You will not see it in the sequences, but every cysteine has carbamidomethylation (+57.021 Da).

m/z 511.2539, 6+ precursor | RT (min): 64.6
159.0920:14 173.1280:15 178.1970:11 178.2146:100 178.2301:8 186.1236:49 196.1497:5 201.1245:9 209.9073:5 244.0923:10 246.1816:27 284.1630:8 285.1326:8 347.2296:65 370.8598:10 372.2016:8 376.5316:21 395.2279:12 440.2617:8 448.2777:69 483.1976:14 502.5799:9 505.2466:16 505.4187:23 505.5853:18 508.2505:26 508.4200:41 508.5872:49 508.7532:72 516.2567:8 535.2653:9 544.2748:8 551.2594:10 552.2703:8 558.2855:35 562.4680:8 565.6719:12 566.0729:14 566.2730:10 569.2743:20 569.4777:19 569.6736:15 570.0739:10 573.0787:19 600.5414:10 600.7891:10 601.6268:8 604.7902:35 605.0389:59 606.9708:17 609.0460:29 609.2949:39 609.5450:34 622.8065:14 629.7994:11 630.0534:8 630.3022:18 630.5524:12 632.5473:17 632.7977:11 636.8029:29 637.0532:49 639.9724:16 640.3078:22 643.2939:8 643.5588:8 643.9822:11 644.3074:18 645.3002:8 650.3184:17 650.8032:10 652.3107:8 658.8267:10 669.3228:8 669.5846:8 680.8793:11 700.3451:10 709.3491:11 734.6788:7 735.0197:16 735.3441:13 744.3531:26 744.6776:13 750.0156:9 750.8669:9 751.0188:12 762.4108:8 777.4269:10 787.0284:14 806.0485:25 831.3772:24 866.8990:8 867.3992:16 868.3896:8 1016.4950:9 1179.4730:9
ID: GKWERPFDVEATKEEDFHVDQATTVK (confident)
Chemical formula: C136H204N36O45
Backbone bonds with an ion: 13 of 25
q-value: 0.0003
Neutral mass: 3061.480 Da
Explained peaks: 159.0920 is immonium W; 186.1236 is b2; 246.1816 is y2; 347.2296 is y3; 372.2016 is b3; 448.2777 is y4; 508.2505 is precursor-H2O^6; 508.4200 is precursor-NH3^6; 508.5872 is precursor-NH3^6 13C; 508.7532 is b8++; 516.2567 is RPFD internal; 558.2855 is b9++; 601.6268 is b15+++; 606.9708 is y16+++; 622.8065 is b10++; 639.9724 is b16+++; 640.3078 is b16+++ 13C; 700.3451 is b12-NH3++; 734.6788 is b18+++; 735.0197 is b18+++ 13C; 762.4108 is y7; 806.0485 is b20+++; 1016.4950 is b8

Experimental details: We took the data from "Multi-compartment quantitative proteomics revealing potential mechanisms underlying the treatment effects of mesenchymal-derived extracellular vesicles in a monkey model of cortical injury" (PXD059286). Material from Macaca mulatta was analysed. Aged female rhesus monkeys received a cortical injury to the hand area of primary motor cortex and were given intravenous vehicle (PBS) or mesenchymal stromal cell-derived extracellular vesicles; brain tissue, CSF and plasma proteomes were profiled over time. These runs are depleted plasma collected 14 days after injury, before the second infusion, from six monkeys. Sample details: material: depleted plasma; health: cortical injury of primary motor cortex; time: 14 days after injury (before second infusion). Proteolytic enzyme: trypsin. Acquisition details: instrument Orbitrap Fusion Lumos, fragmentation HCD.